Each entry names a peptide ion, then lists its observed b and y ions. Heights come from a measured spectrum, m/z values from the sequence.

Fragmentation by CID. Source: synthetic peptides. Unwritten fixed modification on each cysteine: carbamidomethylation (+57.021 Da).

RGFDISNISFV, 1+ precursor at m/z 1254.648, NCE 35
1137.569 : 400 <b(10)>
1098.547 : 10 <y(10)>
990.500 : 110 <b(9)>
903.468 : 80 <b(8)>
790.384 : 160 <b(7)>
676.341 : 60 <b(6)>
589.309 : 60 <b(5)>
476.225 : 1000 <b(4)>
361.198 : 30 <b(3)>

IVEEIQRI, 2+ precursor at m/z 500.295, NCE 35
886.499 : 20 <y(7)>
868.489 : 30 <b(7)>
787.431 : 370 <y(6)>
712.388 : 30 <b(6)>
658.388 : 90 <y(5)>
584.329 : 50 <b(5)>
529.346 : 60 <y(4)>
471.245 : 60 <b(4)>
443.753 : 1000 <y(7) 2+>
434.748 : 350 <b(7) 2+>
416.262 : 100 <y(3)>
394.219 : 20 <y(6) 2+>
342.202 : 30 <b(3)>
288.203 : 70 <y(2)>
265.176 : 10 <y(4) 2+>
213.160 : 120 <b(2)>

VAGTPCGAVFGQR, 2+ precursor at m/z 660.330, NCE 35
1149.547 : 40 <y(11)>
1145.541 : 10 <b(12)>
1092.526 : 10 <y(10)>
991.478 : 1000 <y(9)>
960.461 : 30 <b(10)>
894.425 : 50 <y(8)>
813.392 : 40 <b(9)>
734.394 : 70 <y(7)>
714.324 : 20 <b(8)>
677.373 : 20 <y(6)>
643.287 : 30 <b(7)>
610.796 : 50 <y(12) 2+>
606.336 : 90 <y(5)>
586.265 : 30 <b(6)>
575.277 : 120 <y(11) 2+>
546.766 : 100 <y(10) 2+>
507.267 : 170 <y(4)>
496.243 : 730 <y(9) 2+>
360.199 : 80 <y(3)>
329.182 : 170 <b(4)>
303.178 : 10 <y(2)>
228.134 : 10 <b(3)>

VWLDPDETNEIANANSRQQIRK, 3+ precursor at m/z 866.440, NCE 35
1249.623 : 20 <y(21) 2+>
1156.583 : 1000 <y(20) 2+>
1148.054 : 60 <b(20) 2+>
1100.628 : 690 <y(9)>
1091.512 : 70 <b(19) 2+>
1070.479 : 20 <b(9)>
1042.528 : 960 <y(18) 2+>
1027.482 : 30 <b(18) 2+>
994.001 : 30 <y(17) 2+>
936.488 : 10 <y(16) 2+>
855.388 : 50 <b(7)>
699.900 : 10 <y(12) 2+>
643.358 : 10 <y(11) 2+>
544.357 : 20 <y(4)>
515.299 : 10 <y(8) 2+>
514.266 : 80 <b(4)>
416.298 : 20 <y(3)>
414.762 : 10 <y(6) 2+>
399.239 : 50 <b(3)>
286.155 : 120 <b(2)>

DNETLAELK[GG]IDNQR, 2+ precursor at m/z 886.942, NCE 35
1598.766 : 40 <b(13)>
1470.707 : 40 <b(12)>
1414.765 : 70 <y(11)>
1356.664 : 200 <b(11)>
1313.717 : 190 <y(10)>
1241.637 : 210 <b(10)>
1200.633 : 870 <y(9)>
1129.596 : 740 <y(8)>
1128.553 : 220 <b(9)>
1000.553 : 710 <y(7)>
829.429 : 630 <y(13) 2+>
773.331 : 260 <b(7)>
772.407 : 110 <y(12) 2+>
707.886 : 230 <y(11) 2+>
657.362 : 110 <y(10) 2+>
645.331 : 1000 <y(5)>
644.289 : 150 <b(6)>
621.322 : 10 <b(10) 2+>
600.820 : 40 <y(9) 2+>
573.251 : 120 <b(5)>
565.302 : 20 <y(8) 2+>
532.247 : 710 <y(4)>
460.167 : 60 <b(4)>
417.220 : 510 <y(3)>
359.120 : 50 <b(3)>
303.178 : 50 <y(2)>